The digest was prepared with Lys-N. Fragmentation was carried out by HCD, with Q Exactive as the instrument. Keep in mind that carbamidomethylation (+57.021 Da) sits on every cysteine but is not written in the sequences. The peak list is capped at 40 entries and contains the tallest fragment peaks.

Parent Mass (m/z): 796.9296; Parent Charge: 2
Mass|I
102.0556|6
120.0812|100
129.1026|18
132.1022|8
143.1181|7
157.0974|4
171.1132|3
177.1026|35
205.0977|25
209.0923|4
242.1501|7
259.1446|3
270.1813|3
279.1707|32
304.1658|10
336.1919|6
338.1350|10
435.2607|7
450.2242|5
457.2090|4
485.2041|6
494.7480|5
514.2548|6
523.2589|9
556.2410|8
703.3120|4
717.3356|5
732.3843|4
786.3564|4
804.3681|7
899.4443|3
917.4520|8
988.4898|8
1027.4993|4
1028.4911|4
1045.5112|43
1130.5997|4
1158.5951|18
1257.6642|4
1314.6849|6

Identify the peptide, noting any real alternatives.
- KMNGSQASIAGIVGFL (firm)

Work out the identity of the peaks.
132.1022 = y(1), 279.1707 = y(2), 336.1919 = y(3), 435.2607 = y(4), 717.3356 = b(7), 804.3681 = b(8), 917.4520 = b(9), 988.4898 = b(10), 494.7480 = b(10)^2, 1045.5112 = b(11), 523.2589 = b(11)^2, 1158.5951 = b(12), 1257.6642 = b(13), 1314.6849 = b(14), 786.3564 = b(8)-H2O, 899.4443 = b(9)-H2O, 450.2242 = b(9)-H2O^2, 1027.4993 = b(11)-H2O, 1028.4911 = b(11)-NH3, 514.2548 = b(11)-H2O^2, 1130.5997 = a(12), 129.1026 = VG-CO internal, 143.1181 = GI-CO internal, 157.0974 = VG internal, 171.1132 = GI internal, 177.1026 = GF-CO internal, 205.0977 = GF internal, 242.1501 = IAG internal, 270.1813 = GIV internal, 304.1658 = VGF internal, 120.0812 = imm F

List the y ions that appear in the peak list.
y1, y2, y3 and y4.

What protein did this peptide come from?
Triosephosphate isomerase (A0A1I8GTQ0), residues 21 to 36 (not unique: other genes encoding it, 2).